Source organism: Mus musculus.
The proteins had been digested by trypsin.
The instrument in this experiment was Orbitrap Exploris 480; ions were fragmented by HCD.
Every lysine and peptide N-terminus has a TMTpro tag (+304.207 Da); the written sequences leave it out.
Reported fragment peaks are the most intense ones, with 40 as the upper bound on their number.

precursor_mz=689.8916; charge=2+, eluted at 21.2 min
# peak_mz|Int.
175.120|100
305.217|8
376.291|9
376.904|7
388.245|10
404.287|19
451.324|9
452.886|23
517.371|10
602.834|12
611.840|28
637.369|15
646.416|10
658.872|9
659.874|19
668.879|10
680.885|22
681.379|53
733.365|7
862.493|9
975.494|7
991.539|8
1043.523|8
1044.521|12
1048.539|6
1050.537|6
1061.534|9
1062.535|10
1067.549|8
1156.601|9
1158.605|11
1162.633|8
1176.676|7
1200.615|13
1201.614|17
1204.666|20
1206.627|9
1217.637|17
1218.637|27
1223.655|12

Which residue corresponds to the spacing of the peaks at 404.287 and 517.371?
Delta = 113.084; match: leucine or isoleucine (L/I) (residue mass 113.084).

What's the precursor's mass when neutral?
1377.769 Da [(m/z − 1.00728) × 2].

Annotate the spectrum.
175.120 [y_1 +R], 388.245 [y_3 +GR], 733.365 [y_6 +SEE], 975.494 [y_8 +LE], 404.287 [b_1 +V], 517.371 [b_2 +L], 646.416 [b_3 +E], 862.493 [b_5 +SE], 991.539 [b_6 +E], 1204.666 [b_8 +GR], 602.834 [b_8^2+], 376.291 [a_1], 680.885 [parent-H2O^2+], 681.379 [parent-NH3^2+], 305.217 [intact tag]

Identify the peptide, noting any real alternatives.
#1 VLESEEGRR (near certain, 99%)

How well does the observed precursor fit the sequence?
Expected m/z 689.8841; deviation +10.8 ppm.